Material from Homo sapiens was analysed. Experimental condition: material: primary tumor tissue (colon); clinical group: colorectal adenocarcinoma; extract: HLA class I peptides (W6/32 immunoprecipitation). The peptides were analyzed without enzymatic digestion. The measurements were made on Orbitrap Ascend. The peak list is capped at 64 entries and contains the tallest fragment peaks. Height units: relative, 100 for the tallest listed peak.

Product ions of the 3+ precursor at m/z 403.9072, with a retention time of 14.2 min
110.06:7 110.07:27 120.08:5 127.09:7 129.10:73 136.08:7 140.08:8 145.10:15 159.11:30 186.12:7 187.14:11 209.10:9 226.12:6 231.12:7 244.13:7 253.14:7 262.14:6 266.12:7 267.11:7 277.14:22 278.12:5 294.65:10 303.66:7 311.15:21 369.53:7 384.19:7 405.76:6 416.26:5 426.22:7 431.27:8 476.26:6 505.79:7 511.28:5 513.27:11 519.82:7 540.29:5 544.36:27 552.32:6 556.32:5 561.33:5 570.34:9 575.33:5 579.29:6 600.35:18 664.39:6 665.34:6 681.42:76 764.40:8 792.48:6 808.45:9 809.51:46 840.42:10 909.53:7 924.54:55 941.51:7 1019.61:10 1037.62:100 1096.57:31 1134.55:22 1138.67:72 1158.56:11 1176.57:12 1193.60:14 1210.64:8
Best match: ATLDKHLRQK
How sure: 99%
Formula: C52H92N18O15
Precursor error: +0.7 ppm
Protein match: Zinc finger protein 296 (ZNF296, Q8WUU4)
Protein's organism: Homo sapiens
Labelled peaks: 1037.62 = y8 | 681.42 = y5 | 129.10 = y1-H2O | 1138.67 = y9 | 924.54 = y7 | 809.51 = y6 | 110.07 = imm(H) | 544.36 = y4 | 145.10 = a2 | 1019.61 = y8-H2O | 431.27 = y3 | 244.13 = internal DK | 792.48 = y6-NH3 | 664.39 = y5-NH3